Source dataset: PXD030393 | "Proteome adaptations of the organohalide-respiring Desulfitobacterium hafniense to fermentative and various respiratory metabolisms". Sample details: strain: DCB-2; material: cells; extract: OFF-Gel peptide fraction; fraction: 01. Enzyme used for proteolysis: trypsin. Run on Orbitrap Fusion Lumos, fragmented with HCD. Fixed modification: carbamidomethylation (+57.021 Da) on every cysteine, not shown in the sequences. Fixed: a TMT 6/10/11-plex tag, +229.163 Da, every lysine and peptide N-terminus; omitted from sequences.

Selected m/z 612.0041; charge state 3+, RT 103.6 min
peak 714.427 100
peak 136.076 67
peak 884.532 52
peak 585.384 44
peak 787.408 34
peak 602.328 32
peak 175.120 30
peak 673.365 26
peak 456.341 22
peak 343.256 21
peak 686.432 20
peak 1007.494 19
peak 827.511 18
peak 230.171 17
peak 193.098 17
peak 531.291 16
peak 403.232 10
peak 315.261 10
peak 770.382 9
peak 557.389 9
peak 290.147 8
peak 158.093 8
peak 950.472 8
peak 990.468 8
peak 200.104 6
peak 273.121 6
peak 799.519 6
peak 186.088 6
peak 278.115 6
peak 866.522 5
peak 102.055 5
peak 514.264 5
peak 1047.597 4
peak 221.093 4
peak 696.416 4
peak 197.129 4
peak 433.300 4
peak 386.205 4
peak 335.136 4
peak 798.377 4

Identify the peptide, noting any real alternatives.
ILEEIGYNAAQIDR - 99%

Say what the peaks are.
714.427 [b4], 136.076 [Imm-Y], 884.532 [b6], 585.384 [b3], 787.408 [y7], 602.328 [y5], 175.120 [y1], 673.365 [y6], 456.341 [b2], 343.256 [b1], 686.432 [a4], 1007.494 [y9], 827.511 [b5], 230.171 [cleaved tag], 193.098 [GY-28 internal], 531.291 [y4], 403.232 [y3], 315.261 [a1], 770.382 [y7-17], 557.389 [a3], 290.147 [y2], 158.093 [y1-17], 950.472 [y8], 990.468 [y9-17], 200.104 [AQ internal], 273.121 [y2-17], 799.519 [a5], 186.088 [NA internal], 278.115 [YN internal], 866.522 [b6-18], 102.055 [Imm-E], 514.264 [y4-17], 1047.597 [b7], 221.093 [GY internal], 696.416 [b4-18], 386.205 [y3-17], 335.136 [GYN internal]

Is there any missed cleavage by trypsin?
No missed sites.

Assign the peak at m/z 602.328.
m/z: 602.328 | Ion: y5 | Description: the last 5 residues (AQIDR), charge 1+

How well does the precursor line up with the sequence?
The calculated m/z equals 612.0018; accordingly, the error equals +3.8 ppm.

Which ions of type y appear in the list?
y1, y2, y3, y4, y5, y6, y7, y8 and y9.